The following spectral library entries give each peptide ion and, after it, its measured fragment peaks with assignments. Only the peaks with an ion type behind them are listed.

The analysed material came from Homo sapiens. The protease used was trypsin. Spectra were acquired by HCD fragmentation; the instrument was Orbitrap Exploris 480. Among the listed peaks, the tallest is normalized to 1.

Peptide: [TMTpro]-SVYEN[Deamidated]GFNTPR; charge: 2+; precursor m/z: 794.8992
112.087	0.05 = imm R-NH3
120.081	0.09 = imm F
136.076	0.04 = imm Y
158.092	0.04 = y1-NH3
175.119	0.10 = y1
216.098	0.03 = int NT
255.145	0.22 = y2-NH3
272.171	0.15 = y2
305.214	0.06 = cleaved tag
356.192	0.03 = y3-NH3
364.251	0.02 = a1
373.219	0.04 = y3
392.246	0.15 = b1
420.188	0.02 = int GFNT
463.320	0.03 = a2
470.235	0.05 = y4-NH3
487.262	0.02 = y4
491.314	0.09 = b2
626.382	0.02 = a3
634.330	0.02 = y5
654.377	0.07 = b3
673.343	0.03 = y6-H2O
674.323	0.03 = y6-NH3
691.351	1.00 = y6
783.421	0.07 = b4
788.367	0.06 = y7-H2O
789.355	0.04 = y7-NH3
806.378	0.21 = y7
898.445	0.07 = b5
935.419	0.03 = y8
955.468	0.06 = b6
1098.486	0.04 = y9
1102.535	0.02 = b7
1197.549	0.02 = y10
Conf.: very high

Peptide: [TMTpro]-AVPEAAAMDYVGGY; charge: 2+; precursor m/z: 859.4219
136.076	0.77 = imm Y
182.081	0.11 = y1
214.119	0.05 = int AAA
239.103	0.08 = y2
296.124	0.06 = y3
298.140	0.14 = int PEA
305.214	0.17 = cleaved tag
318.112	0.12 = int AMD
348.256	0.06 = a1
369.177	0.06 = int PEAA
376.251	0.33 = b1
389.150	0.06 = int AAMD
447.325	0.07 = a2
475.320	1.00 = b2
701.415	0.53 = b4
772.452	0.38 = b5
843.489	0.26 = b6
914.527	0.18 = b7
1160.593	0.14 = b9
Conf.: very high

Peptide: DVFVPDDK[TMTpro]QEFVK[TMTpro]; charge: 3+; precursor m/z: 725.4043
120.081	1.00 = imm F
185.092	0.02 = int PD-CO
187.108	0.45 = a2
213.087	0.04 = int PD
215.103	0.60 = b2
219.149	0.11 = int VF-CO
247.144	0.02 = int VF
305.214	0.11 = cleaved tag
328.114	0.06 = int PDD
362.171	0.30 = b3
451.320	0.28 = y1
548.337	0.02 = int DK[TMTpro]
550.388	0.15 = y2
561.370	0.02 = int K[TMTpro]Q
663.363	0.02 = int DDK[TMTpro]
693.934	0.04 = y6^2+
697.457	0.15 = y3
751.449	0.03 = y7^2+
760.415	0.06 = int PDDK[TMTpro]
791.420	0.01 = int DDK[TMTpro]Q
805.437	0.02 = int DK[TMTpro]QE
808.489	0.01 = y4-H2O
808.960	0.02 = y8^2+
826.499	0.07 = y4
857.487	0.13 = y9^2+
888.474	0.04 = int PDDK[TMTpro]Q
937.531	0.02 = y5-NH3
954.560	0.03 = y5
1017.518	0.06 = int PDDK[TMTpro]QE
Conf.: very high

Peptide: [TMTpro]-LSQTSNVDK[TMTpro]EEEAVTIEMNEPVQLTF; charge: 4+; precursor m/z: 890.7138
120.081	0.47 = imm F
166.086	0.63 = y1
169.134	0.59 = int PV-CO
187.144	0.41 = int TI-CO
197.128	0.47 = int PV
201.123	0.09 = int VT
214.155	0.28 = int QL-CO
215.139	0.40 = int TI
228.134	0.11 = int VQ
241.082	0.10 = int EE-H2O
242.150	0.18 = int QL
243.134	0.11 = int IE
244.093	0.21 = int NE
249.123	0.12 = y2-H2O
259.093	0.12 = int EE
267.134	0.71 = y2
305.214	0.24 = cleaved tag
325.187	1.00 = int PVQ
326.171	0.13 = int EPV
344.182	0.11 = int TIE
357.123	0.10 = int EMN-H2O
375.133	0.17 = int EMN
418.299	0.50 = b1
438.271	0.17 = int PVQL
490.266	0.10 = y4-H2O
504.176	0.10 = int EMNE
505.331	0.23 = b2
539.319	0.10 = int PVQLT
548.337	0.18 = int DK[TMTpro]
562.352	0.09 = int K[TMTpro]E
633.389	0.61 = b3
677.379	0.21 = int DK[TMTpro]E
691.394	0.10 = int K[TMTpro]EE
734.437	0.37 = b4
791.458	0.46 = b9^2+
803.459	0.13 = b5-H2O
806.422	0.18 = int DK[TMTpro]EE
820.434	0.11 = int K[TMTpro]EEE
821.471	0.25 = b5
855.980	0.39 = b10^2+
920.501	0.29 = b11^2+
985.023	0.64 = b12^2+
1020.541	0.73 = b13^2+
1070.076	0.37 = b14^2+
1111.595	0.41 = b15-H2O^2+
1120.599	0.17 = b15^2+
1149.608	0.23 = b8
1241.664	0.10 = b17^2+
Conf.: very high

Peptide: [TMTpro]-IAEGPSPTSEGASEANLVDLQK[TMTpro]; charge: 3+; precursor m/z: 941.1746
158.092	0.09 = int AN-CO
171.113	0.08 = int PT-CO
186.087	0.08 = int AN
199.108	0.10 = int PT
217.082	0.14 = int SE
305.214	0.42 = cleaved tag
390.304	0.41 = a1
418.299	1.00 = b1
451.320	0.72 = y1
472.204	0.08 = int PTSEG
489.336	0.33 = b2
562.351	0.14 = y2-NH3
579.379	0.41 = y2
618.378	0.52 = b3
675.399	0.35 = b4
692.463	0.29 = y3
807.490	0.51 = y4
831.488	0.17 = a6
841.474	0.23 = b6-H2O
859.484	0.98 = b6
906.559	0.31 = y5
1057.585	0.18 = b8
1273.661	0.15 = b10
1401.721	0.10 = b12
Conf.: very high